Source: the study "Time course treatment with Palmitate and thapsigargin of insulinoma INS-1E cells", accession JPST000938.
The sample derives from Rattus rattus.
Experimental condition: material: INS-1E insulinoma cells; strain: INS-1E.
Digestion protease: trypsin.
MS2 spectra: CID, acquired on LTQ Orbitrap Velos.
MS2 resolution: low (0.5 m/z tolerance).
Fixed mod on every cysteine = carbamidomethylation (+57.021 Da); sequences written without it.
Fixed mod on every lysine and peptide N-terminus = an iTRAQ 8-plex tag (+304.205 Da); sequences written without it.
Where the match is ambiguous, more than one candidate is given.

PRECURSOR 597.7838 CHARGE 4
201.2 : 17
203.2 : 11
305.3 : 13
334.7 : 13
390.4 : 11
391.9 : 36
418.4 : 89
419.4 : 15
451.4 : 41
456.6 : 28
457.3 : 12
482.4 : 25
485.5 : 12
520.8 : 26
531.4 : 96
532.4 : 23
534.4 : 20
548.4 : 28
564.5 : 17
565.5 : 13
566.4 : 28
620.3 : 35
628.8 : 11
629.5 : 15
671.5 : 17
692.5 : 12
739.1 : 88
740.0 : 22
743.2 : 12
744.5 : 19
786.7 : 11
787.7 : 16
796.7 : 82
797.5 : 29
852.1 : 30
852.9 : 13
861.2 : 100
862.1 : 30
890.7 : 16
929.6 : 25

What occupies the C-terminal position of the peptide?
R, arginine.

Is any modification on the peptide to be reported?
The answer is no.

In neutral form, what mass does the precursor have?
2387.106 Da, i.e. (m/z − 1.00728) × 4.

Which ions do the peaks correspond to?
- 391.9: y5 2+
- 520.8: y7 2+ +EE
- 628.8: y9 2+ +SE
- 739.1: y11 2+ +GY
- 796.7: y12 2+ +D
- 861.2: y13 2+ +E
- 929.6: y14 2+ +H
- 418.4: b1 +I
- 531.4: b2 +I
- 334.7: b3 2+ +H
- 485.5: b6 2+ +EDG
- 419.4: b1 isotope
- 532.4: b2 isotope

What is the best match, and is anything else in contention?
#1 IIHEDGYSEEECRQYR, high

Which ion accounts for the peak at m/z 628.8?
What appears at m/z 628.8 is y9 2+, namely the last 9 residues (SEEECRQYR), charge 2+.

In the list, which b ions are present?
b1, b2, b3 and b6.